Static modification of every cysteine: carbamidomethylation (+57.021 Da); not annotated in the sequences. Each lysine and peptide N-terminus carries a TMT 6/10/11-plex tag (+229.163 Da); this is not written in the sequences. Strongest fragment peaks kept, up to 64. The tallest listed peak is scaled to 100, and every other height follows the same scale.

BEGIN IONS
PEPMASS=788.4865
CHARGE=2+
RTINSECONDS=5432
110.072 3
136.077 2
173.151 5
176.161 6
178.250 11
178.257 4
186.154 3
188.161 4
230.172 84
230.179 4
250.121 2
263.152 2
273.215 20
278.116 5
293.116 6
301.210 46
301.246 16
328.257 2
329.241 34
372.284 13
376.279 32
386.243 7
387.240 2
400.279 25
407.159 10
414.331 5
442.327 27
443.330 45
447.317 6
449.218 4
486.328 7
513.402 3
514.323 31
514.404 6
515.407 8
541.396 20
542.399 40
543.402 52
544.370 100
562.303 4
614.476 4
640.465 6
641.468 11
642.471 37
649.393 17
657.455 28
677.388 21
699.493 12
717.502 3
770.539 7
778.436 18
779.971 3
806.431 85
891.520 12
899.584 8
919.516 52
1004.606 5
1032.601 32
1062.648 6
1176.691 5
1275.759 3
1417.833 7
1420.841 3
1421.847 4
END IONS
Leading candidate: AVNYEILPAK
Match confidence: high
Mods: only the fixed ones
Chemical formula: C68[13C]8H124N14[15N]2O19
Matched intensity: 63%
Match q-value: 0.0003
Taxon: Desulfitobacterium hafniense
Observed mass: 1574.958 Da
Fragment assignments:
| m/z | ion |
|---|---|
| 136.077 | imm Y |
| 230.172 | tag ion |
| 250.121 | internal-NY-CO |
| 273.215 | a1 |
| 278.116 | internal-NY |
| 293.116 | internal-YE |
| 301.210 | b1 |
| 372.284 | a2 |
| 376.279 | y1 |
| 400.279 | b2 |
| 407.159 | internal-NYE |
| 447.317 | y2 |
| 486.328 | a3 |
| 514.323 | b3 |
| 544.370 | y3 |
| 649.393 | a4 |
| 657.455 | y4 |
| 677.388 | b4 |
| 770.539 | y5 |
| 778.436 | a5 |
| 779.971 | prec-NH3++ |
| 806.431 | b5 |
| 891.520 | a6 |
| 899.584 | y6 |
| 919.516 | b6 |
| 1004.606 | a7 |
| 1032.601 | b7 |
| 1062.648 | y7 |
| 1176.691 | y8 |
| 1275.759 | y9 |

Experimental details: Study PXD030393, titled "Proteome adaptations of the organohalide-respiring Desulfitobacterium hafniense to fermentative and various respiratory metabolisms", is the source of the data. The sample was taken from Desulfitobacterium hafniense DCB-2. Sample details: strain: DCB-2; material: cells; extract: OFF-Gel peptide fraction; fraction: 05. enzyme=trypsin. Instrument: Orbitrap Fusion Lumos (fragmentation by HCD).